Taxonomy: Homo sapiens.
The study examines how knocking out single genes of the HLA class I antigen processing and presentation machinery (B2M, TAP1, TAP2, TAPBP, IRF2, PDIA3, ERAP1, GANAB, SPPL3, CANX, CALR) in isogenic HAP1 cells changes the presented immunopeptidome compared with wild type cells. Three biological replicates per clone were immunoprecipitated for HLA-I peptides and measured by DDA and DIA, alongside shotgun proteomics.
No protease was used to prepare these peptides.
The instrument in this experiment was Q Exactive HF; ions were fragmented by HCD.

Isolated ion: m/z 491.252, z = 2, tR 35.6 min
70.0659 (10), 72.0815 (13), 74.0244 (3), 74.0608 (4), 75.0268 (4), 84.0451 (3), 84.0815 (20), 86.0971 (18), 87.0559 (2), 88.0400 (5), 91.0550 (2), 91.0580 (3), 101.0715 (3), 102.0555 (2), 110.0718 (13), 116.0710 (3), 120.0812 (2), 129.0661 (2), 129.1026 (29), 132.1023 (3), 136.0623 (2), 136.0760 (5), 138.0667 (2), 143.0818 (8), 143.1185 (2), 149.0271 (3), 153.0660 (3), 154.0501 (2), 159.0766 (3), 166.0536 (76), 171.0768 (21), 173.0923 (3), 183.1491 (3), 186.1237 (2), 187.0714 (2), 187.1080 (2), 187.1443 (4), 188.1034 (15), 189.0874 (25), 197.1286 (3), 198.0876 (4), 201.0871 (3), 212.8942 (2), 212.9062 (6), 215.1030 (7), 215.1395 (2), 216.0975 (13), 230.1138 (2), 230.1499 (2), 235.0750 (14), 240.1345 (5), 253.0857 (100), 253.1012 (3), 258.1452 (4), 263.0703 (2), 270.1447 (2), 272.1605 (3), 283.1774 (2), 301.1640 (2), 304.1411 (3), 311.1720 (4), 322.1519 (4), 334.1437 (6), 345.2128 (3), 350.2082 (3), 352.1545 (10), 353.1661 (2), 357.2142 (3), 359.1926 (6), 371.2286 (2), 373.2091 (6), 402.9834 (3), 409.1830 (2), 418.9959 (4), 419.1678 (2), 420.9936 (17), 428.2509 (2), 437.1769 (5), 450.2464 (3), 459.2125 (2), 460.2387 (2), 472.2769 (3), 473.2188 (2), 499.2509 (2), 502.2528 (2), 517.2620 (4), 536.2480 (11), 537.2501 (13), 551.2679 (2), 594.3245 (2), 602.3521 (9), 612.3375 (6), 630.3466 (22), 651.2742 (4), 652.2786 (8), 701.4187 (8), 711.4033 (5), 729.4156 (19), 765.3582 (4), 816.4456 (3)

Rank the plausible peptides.
KETTGIVSM(ox)
Estimated probability: 99%

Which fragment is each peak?
imm V (72.0815) | imm T (74.0608) | imm E-H2O (84.0451) | imm K-NH3 (84.0815) | imm L/I (86.0971) | imm E (102.0555) | internal-TG (159.0766) | y1 (166.0536) | internal-VS (187.1080) | y2-CH4SO (189.0874) | a2 (230.1499) | y2-H2O (235.0750) | b2-H2O (240.1345) | y2 (253.0857) | b2 (258.1452) | internal-TGI (272.1605) | y3-H2O (334.1437) | y3 (352.1545) | internal-GIVS (357.2142) | b3 (359.1926) | internal-TGIV (371.2286) | internal-TTGI (373.2091) | b4 (460.2387) | b5-H2O (499.2509) | b5 (517.2620) | a6 (602.3521) | b6-H2O (612.3375) | b6 (630.3466) | a7 (701.4187) | b7-H2O (711.4033) | b7 (729.4156) | b8 (816.4456)

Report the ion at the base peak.
The peak at m/z 253.0857 comes from y2, that is, the last 2 residues (SM), charge 1+.

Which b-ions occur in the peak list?
b2, b3, b4, b5, b6, b7 and b8.

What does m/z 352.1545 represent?
At m/z 352.1545 the ion is y3, which denotes the last 3 residues (VSM), charge 1+.